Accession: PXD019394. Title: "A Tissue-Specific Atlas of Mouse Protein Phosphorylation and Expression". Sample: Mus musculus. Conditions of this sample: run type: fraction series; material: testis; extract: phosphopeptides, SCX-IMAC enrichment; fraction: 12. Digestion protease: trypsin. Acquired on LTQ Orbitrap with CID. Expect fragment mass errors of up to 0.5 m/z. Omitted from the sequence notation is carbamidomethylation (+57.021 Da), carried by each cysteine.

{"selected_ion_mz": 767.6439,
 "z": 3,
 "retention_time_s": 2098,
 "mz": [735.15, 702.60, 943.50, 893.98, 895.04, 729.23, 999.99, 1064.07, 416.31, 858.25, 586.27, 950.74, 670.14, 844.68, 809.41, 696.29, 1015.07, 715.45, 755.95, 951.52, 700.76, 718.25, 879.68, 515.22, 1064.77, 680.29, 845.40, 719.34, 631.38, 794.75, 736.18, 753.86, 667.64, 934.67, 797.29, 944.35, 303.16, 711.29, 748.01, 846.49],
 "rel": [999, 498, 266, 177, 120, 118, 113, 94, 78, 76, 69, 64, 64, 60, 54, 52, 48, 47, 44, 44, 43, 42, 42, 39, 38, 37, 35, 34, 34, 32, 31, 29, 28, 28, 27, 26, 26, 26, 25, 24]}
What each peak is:
- 303.16: y2+
- 416.31: y3+
- 586.27: y5+
- 680.29: b11-H3PO4++
- 715.45: y6+
- 729.23: b11++
- 735.15: parent-H3PO4+++
- 809.41: b13-H3PO4++
- 858.25: b13++
- 893.98: b14++
- 943.50: b15++
- 999.99: b16++
- 1015.07: b17-H3PO4++
- 1064.07: b17++
First choice: KQVREES[Phospho]GS[Phospho]S[Phospho]EEEAVLQR
ID confidence: likely, 80%
Competing matches: none of these - long shot, 20%
Neutral mass: 2299.910 Da